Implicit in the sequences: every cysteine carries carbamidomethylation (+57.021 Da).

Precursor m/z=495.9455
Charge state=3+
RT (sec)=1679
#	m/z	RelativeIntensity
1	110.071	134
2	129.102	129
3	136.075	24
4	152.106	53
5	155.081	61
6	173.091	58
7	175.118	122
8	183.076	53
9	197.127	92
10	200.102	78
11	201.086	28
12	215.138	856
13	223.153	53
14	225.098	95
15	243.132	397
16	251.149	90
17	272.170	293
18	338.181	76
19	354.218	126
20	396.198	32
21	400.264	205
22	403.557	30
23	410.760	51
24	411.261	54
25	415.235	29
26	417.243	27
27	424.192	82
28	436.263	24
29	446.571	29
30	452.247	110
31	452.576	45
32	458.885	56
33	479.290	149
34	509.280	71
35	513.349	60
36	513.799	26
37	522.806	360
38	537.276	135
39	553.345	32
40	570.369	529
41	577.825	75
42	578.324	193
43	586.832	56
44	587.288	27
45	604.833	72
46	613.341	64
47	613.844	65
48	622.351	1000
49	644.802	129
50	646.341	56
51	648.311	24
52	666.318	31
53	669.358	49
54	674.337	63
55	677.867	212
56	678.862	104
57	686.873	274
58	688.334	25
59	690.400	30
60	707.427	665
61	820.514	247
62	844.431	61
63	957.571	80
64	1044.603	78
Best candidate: LQ(+0.98)AQSHLHGIKPR
How sure: confident
Mods: deamidation on Q2 | Monoisotopic mass: 1484.8212 Da | Share of listed intensity explained: 82% | Bonds covered: 12 of 12 | Protein match: Mitochondrial brown fat uncoupling protein 1 (UCP1, P25874) | Position in protein: 141-153
Assignments: imm H 110.071, internal Q(+0.98)A-CO 173.091, y1 175.118, internal AQ 200.102, internal Q(+0.98)A 201.086, a2 215.138, internal HL-CO 223.153, internal SH 225.098, b2 243.132, internal HL 251.149, y2 272.170, internal SHL 338.181, y6^2 354.218, y3 400.264, y7^2 410.760, y7^2 M+1 411.261, y11^3 415.235, internal AQSH 424.192, internal HGIK 436.263, y8^2 479.290, y4 513.349, y9-H2O^2 513.799, y9^2 522.806, y5-NH3 553.345, y5 570.369, y10-H2O^2 577.825, y10-NH3^2 578.324, y10^2 586.832, y11-H2O^2 613.341, y11-NH3^2 613.844, y11^2 622.351, b6-H2O 648.311, b6 666.318, y12-H2O^2 677.867, y12^2 686.873, y6-NH3 690.400, y6 707.427, y7 820.514, y8 957.571, y9 1044.603

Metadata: The biological material was derived from Homo sapiens. Cleaved with trypsin. Fragmentation | HCD.